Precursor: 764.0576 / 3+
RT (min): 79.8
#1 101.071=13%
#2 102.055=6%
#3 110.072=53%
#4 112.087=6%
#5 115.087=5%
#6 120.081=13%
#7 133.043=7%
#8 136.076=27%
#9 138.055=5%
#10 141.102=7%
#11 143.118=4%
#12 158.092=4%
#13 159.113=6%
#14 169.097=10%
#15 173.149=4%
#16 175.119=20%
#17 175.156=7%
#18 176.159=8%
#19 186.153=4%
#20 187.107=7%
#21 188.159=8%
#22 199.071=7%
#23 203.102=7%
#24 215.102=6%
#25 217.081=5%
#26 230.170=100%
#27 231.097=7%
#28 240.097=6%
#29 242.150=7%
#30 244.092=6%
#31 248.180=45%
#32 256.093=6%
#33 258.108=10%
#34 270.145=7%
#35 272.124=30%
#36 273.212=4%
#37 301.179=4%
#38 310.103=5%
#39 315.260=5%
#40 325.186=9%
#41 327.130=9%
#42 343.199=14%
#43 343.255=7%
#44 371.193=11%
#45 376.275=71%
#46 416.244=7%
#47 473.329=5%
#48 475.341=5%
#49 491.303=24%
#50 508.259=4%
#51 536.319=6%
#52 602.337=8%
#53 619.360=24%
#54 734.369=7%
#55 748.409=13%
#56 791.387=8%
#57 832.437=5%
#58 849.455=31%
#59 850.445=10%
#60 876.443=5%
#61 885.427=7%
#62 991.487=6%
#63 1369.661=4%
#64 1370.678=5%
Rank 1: VDGVIQDTGIQESVTEQDK[TMT6plex]
How sure: very high
Elemental formula: C93[13C]4H161N24[15N]O38
Calculated monoisotopic mass: 2289.1539 Da
Precursor mass error: -1.3 ppm
Bonds covered: 9 of 18
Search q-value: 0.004
Precursor neutral mass: 2289.151 Da
Stretches of unproven order: V1-D2, I5-G9, I10-V14
Labelled peaks:
230.170  intact tag
376.275  y1
849.455  y5
272.124  b3
491.303  y2
619.360  y3
343.199  a4
748.409  y4
101.071  Imm-Q
371.193  b4
602.337  y3-NH3
885.427  b9
187.107  a2
102.055  Imm-E
215.102  b2
301.179  y3-H2O++

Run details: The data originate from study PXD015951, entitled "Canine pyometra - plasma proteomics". Material from Canis lupus familiaris was analysed. Plasma proteome profiles of dogs with pyometra, a uterine inflammatory disease from secondary bacterial infection, were compared with clinically healthy dogs. Six healthy and six affected bitches were analysed with TMT sixplex labelling, with a pooled internal standard in each set. Recorded for this sample: material: blood plasma. Enzyme used for proteolysis: trypsin. Spectrometer: Q Exactive Plus.